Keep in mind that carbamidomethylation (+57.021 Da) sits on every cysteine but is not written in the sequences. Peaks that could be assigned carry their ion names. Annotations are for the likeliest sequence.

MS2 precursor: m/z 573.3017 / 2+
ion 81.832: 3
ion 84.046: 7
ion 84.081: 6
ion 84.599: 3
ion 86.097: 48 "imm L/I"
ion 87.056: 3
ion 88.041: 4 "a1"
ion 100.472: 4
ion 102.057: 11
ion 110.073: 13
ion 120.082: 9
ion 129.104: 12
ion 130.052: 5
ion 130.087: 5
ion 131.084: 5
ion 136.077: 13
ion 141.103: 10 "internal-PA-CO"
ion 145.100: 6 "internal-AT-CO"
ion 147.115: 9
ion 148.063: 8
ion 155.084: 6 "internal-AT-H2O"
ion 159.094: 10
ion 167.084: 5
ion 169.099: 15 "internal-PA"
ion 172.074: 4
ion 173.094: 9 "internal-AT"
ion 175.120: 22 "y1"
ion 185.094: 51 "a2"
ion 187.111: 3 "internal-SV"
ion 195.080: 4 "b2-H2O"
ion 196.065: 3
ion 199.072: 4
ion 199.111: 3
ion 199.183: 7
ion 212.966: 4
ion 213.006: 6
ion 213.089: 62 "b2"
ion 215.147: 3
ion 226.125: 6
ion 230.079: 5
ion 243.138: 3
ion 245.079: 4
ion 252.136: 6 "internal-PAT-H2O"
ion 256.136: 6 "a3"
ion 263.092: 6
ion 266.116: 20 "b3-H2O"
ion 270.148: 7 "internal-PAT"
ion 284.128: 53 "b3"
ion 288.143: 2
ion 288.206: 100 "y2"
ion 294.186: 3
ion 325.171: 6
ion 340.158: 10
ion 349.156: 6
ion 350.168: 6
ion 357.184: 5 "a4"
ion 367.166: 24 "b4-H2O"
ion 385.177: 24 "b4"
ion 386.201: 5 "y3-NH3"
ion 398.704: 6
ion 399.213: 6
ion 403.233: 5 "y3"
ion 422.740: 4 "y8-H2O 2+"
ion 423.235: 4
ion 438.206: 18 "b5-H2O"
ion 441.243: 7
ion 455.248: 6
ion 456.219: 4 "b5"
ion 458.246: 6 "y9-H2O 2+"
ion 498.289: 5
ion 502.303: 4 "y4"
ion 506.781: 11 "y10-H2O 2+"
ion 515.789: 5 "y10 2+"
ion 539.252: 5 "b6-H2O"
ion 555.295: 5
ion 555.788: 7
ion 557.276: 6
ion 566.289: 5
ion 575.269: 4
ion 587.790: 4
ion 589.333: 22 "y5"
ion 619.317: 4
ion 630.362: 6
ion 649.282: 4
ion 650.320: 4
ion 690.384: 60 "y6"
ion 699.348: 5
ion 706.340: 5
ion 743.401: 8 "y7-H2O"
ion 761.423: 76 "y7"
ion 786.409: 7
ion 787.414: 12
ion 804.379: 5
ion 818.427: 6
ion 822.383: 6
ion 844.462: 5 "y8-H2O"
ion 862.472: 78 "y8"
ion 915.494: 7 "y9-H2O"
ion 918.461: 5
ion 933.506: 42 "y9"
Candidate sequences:
- DPATATSVDLR, confident
Formula: C47H80N14O19
Theoretical neutral mass: 1144.5724 Da
Error: +14.3 ppm
Share of listed intensity explained: 70%
Backbone bonds with an ion: 10 of 10
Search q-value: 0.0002
Protein's organism: Homo sapiens
Specificity: one end was not made by the enzyme
Order not shown by the fragments: none

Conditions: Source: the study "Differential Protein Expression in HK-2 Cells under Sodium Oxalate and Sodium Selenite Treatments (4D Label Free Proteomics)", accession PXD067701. In terms of species, the sample is from Homo sapiens. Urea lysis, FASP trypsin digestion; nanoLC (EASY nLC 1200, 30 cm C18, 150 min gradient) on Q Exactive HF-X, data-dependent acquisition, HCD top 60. Conditions of this sample: strain: HK-2; material: cells. The digesting enzyme was trypsin. Fragmented using HCD.